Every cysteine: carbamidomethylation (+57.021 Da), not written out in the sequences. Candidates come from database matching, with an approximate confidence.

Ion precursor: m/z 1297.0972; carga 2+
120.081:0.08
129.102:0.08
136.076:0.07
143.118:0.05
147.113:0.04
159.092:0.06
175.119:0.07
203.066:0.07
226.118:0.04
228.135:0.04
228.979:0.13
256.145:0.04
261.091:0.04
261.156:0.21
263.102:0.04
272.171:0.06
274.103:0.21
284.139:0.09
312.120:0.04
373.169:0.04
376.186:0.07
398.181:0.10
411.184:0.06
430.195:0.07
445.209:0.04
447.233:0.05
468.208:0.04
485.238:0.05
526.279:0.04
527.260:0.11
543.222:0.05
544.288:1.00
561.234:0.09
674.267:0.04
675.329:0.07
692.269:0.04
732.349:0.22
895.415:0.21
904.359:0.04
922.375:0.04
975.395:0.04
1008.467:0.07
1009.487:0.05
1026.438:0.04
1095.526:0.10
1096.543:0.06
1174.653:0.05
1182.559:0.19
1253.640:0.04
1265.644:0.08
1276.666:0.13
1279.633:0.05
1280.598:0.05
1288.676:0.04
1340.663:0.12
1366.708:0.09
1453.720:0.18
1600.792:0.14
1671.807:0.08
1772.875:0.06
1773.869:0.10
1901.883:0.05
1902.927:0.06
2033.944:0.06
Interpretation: SDAVGMMETAFSALSSIYGMPWNK
Reliability: confident
PTMs: none | Formula: C114H173N27O36S3 | Share of listed intensity explained: 72% | Bond coverage: 19 of 23 | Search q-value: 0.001 | Specificity: one end was not made by the enzyme | Order taken from the database: S1-D2, S12-L14, S16-I17
Assignments: 120.081 = imm. F, 129.102 = y1-H2O, 136.076 = imm. Y, 147.113 = y1, 159.092 = imm. W, 203.066 = b2, 228.135 = int. AVG, 256.145 = int. PW-CO, 261.091 = int. ME, 261.156 = y2, 274.103 = b3, 284.139 = int. PW, 373.169 = b4, 398.181 = int. PWN, 430.195 = b5, 447.233 = y3, 526.279 = y4-H2O, 527.260 = y4-NH3, 543.222 = b6-H2O, 544.288 = y4, 561.234 = b6, 674.267 = b7-H2O, 675.329 = y5, 692.269 = b7, 732.349 = y6, 895.415 = y7, 904.359 = b9-H2O, 922.375 = b9, 975.395 = b10-H2O, 1008.467 = y18-NH3²⁺, 1095.526 = y9, 1182.559 = y10, 1453.720 = y13, 1600.792 = y14, 1671.807 = y15, 1772.875 = y16, 1773.869 = y16 M+1, 1901.883 = y17

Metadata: Sample conditions: organism: Metallosphaera javensis; material: whole cells; treatment: none (host monoculture). Proteins were digested with trypsin. Instrument = Orbitrap Exploris 480; fragmentation = HCD.